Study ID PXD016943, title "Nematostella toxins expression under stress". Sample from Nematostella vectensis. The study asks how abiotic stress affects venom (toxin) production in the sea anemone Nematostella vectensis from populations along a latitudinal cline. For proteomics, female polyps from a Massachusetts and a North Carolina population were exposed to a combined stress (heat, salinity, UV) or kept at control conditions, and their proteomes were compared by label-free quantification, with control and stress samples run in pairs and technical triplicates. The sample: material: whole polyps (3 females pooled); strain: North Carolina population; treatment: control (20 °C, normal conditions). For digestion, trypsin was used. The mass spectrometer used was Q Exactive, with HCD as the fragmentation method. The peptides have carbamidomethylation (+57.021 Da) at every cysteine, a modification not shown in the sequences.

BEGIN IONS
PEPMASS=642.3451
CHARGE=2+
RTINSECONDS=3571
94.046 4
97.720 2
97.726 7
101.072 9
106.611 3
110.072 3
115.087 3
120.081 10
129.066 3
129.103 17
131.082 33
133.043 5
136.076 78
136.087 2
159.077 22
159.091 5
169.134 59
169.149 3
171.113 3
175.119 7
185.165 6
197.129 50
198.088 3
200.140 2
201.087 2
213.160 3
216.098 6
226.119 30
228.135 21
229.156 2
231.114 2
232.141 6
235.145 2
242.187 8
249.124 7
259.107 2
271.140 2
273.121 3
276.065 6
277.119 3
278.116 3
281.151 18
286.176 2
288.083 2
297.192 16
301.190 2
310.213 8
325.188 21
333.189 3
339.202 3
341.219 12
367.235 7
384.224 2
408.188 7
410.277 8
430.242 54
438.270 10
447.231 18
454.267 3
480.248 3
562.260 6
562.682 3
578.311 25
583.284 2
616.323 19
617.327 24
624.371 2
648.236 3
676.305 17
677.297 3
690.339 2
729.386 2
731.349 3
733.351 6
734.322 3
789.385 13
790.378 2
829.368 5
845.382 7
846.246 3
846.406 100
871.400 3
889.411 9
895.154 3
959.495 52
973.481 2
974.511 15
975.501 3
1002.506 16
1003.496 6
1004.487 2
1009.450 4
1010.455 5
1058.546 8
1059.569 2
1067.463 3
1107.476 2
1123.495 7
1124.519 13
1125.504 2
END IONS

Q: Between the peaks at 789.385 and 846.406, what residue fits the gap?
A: That is a gap of 57.021, so it matches glycine (G) (residue mass 57.021).

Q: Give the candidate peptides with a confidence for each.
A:
  GAPVIGLNDSGGAR (very high)

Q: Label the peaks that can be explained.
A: 846.406 y9+, 959.495 y10+, 226.119 b3+, 578.311 y12++, 325.188 b4+, 447.231 y5+, 676.305 y7+, 297.192 a4+, 789.385 y8+, 438.270 b5+, 101.072 a2+, 310.213 internal PVI, 410.277 a5+, 175.119 y1+, 367.235 internal PVIG, 562.260 y6+, 273.121 internal SGGA, 129.066 b2+, 480.248 y10++